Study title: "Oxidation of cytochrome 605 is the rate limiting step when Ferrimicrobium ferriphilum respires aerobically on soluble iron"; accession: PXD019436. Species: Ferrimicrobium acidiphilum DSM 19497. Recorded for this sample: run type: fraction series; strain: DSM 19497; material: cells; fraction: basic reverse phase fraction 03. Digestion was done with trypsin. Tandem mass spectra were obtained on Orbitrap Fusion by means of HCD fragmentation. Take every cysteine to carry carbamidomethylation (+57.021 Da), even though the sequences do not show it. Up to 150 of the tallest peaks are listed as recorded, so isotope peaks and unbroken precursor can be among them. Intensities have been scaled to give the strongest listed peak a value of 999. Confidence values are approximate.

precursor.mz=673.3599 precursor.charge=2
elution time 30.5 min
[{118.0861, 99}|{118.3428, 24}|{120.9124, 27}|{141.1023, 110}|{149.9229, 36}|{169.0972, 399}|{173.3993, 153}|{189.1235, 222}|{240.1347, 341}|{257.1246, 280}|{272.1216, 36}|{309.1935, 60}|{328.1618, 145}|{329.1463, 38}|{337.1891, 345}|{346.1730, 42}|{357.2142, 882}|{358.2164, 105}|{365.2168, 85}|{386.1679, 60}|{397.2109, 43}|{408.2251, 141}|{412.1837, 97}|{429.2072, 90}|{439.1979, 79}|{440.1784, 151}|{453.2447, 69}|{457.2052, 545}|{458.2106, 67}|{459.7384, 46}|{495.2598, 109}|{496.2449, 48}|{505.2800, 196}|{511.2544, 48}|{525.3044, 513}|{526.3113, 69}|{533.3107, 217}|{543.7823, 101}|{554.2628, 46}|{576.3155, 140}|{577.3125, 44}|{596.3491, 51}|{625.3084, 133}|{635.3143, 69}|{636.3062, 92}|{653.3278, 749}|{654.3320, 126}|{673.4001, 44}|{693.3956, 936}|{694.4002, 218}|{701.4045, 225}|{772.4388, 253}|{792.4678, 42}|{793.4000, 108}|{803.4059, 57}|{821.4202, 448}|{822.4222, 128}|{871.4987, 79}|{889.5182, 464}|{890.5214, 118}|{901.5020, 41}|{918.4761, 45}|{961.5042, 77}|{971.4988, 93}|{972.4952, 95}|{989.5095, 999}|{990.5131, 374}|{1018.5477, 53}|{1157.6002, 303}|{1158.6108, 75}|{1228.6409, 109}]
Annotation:
  118.0861 y1
  189.1235 y2
  357.2142 y4
  525.3044 y6
  596.3491 y7
  693.3956 y8
  792.4678 y9
  889.5182 y10
  1018.5477 y11
  257.1246 b3
  328.1618 b4
  457.2052 b5
  554.2628 b6
  653.3278 b7
  821.4202 b9
  918.4761 b10
  989.5095 b11
  1157.6002 b13
  1228.6409 b14
  439.1979 b5-H2O
  440.1784 b5-NH3
  635.3143 b7-H2O
  636.3062 b7-NH3
  803.4059 b9-H2O
  971.4988 b11-H2O
  972.4952 b11-NH3
  141.1023 int PA-CO
  169.0972 int PA
  240.1347 int APA
  329.1463 int QAE
  337.1891 int PAPA
  365.2168 int PVPA
  386.1679 int GQAE
  397.2109 int AEPV
  408.2251 int PAPAA
  505.2800 int PAPAPA
  533.3107 int PVPAPA
  358.2164 y4 M+1
  458.2106 b5 M+1
  526.3113 y6 M+1
  654.3320 b7 M+1
  694.4002 y8 M+1
  822.4222 b9 M+1
  890.5214 y10 M+1
  990.5131 b11 M+1
  1158.6108 b13 M+1
ID: AGQAEPVPAPAPAAV
Conf.: secure
PTMs: none; Molecular formula: C60H96N16O19; Monoisotopic mass: 1344.7038 Da; Mass error: +1.1 ppm; Matched intensity: 84%; Observed mass: 1344.705 Da